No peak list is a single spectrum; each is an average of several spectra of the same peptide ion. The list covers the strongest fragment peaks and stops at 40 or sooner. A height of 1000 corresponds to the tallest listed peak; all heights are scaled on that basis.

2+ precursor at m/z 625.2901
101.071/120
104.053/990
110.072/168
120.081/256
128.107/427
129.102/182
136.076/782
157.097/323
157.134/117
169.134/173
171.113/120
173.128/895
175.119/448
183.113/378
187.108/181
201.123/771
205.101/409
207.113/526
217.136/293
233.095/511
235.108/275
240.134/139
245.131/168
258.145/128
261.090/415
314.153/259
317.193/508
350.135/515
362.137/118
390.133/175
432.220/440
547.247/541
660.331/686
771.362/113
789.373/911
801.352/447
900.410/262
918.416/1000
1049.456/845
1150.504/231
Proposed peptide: VTMEELDDAAR
Assignment confidence: 99%
PTMs: none; Elemental formula: C50H84N14O21S; Bond coverage: 9 of 10
Peak labels:
101.071/120 (unassigned)
104.053/990 (M immonium)
110.072/168 (unassigned)
120.081/256 (unassigned)
128.107/427 (unassigned)
129.102/182 (unassigned)
136.076/782 (unassigned)
157.097/323 (unassigned)
157.134/117 (unassigned)
169.134/173 (unassigned)
171.113/120 (unassigned)
173.128/895 (a2)
175.119/448 (y1)
183.113/378 (b2-H2O)
187.108/181 (unassigned)
201.123/771 (b2)
205.101/409 (TM-CO internal)
207.113/526 (unassigned)
217.136/293 (unassigned)
233.095/511 (TM internal)
235.108/275 (unassigned)
240.134/139 (unassigned)
245.131/168 (unassigned)
258.145/128 (unassigned)
261.090/415 (ME internal)
314.153/259 (b3-H2O)
317.193/508 (y3)
350.135/515 (unassigned)
362.137/118 (TME internal)
390.133/175 (MEE internal)
432.220/440 (y4)
547.247/541 (y5)
660.331/686 (y6)
771.362/113 (y7-H2O)
789.373/911 (y7)
801.352/447 (unassigned)
900.410/262 (y8-H2O)
918.416/1000 (y8)
1049.456/845 (y9)
1150.504/231 (y10)

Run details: Species of origin: Escherichia coli. MS2 fragmentation method: HCD.